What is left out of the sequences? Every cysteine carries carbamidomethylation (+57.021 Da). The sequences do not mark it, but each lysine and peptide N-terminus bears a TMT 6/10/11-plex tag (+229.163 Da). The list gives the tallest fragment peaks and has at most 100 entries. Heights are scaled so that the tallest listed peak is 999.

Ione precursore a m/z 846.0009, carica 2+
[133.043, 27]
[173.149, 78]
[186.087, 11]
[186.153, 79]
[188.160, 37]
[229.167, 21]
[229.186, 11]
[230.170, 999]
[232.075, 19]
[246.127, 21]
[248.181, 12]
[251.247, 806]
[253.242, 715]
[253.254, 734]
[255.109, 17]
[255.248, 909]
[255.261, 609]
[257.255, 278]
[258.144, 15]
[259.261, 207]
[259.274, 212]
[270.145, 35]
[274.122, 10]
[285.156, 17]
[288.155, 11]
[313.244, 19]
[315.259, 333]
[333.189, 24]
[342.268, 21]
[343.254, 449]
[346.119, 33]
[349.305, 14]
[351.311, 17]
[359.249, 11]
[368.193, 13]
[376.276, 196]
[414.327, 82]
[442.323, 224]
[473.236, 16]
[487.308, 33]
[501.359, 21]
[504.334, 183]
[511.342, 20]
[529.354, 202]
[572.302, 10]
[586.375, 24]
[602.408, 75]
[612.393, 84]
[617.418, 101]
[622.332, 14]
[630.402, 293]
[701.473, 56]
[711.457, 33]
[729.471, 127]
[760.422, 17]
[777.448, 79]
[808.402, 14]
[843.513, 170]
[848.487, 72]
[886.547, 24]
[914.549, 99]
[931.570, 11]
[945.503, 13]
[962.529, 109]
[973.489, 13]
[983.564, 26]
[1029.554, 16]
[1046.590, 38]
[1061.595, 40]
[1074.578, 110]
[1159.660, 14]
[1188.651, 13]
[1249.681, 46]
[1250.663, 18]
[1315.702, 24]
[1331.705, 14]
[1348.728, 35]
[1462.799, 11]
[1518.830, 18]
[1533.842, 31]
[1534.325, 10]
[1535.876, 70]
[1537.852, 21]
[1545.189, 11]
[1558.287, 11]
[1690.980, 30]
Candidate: LVSTVNACIQK
Assignment confidence: secure, 99%
PTMs: only the fixed ones
Explained intensity: 45%
Cleavages seen: 10 of 10
From protein: Vitellogenin domain-containing protein (MGAL_10B068583, A0A8B6DJL7)
Position in protein: 377-387
Organism: Mytilus galloprovincialis
Precursor neutral mass: 1689.987 Da
Residues the ladder does not order: none
Ion assignments: 133.04: immonium C(cam), 230.17: cleaved tag, 270.15: int VST-H2O, 285.16: int VNA, 288.16: int VST, 315.26: a1, 343.25: b1, 346.12: int NAC, 359.25: y1-NH3, 376.28: y1, 414.33: a2, 442.32: b2, 487.31: y2-NH3, 501.36: a3, 504.33: y2, 511.34: b3-H2O, 529.35: b3, 602.41: a4, 612.39: b4-H2O, 617.42: y3, 630.40: b4, 701.47: a5, 711.46: b5-H2O, 729.47: b5, 760.42: y4-NH3, 777.45: y4, 843.51: b6, 848.49: y5, 914.55: b7, 945.50: y6-NH3, 962.53: y6, 1046.59: a8, 1061.60: y7, 1074.58: b8, 1249.68: y9, 1690.98: prec

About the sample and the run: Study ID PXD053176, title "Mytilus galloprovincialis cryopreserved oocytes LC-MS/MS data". Sample species: Mytilus galloprovincialis. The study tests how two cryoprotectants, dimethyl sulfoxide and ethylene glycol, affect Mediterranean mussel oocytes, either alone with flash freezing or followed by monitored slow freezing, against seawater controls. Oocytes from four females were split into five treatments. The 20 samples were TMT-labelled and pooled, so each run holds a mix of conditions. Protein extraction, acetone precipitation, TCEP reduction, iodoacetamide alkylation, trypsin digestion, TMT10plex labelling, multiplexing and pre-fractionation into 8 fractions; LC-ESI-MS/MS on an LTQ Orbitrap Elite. The sample: material: oocytes; multiplexed conditions: seawater control, DMSO 1.5 M, ethylene glycol 1.5 M, each cryoprotectant with flash freezing or monitored slow freezing; fraction: 7. Peptides were produced with trypsin as the protease. MS instrument: LTQ Orbitrap Elite.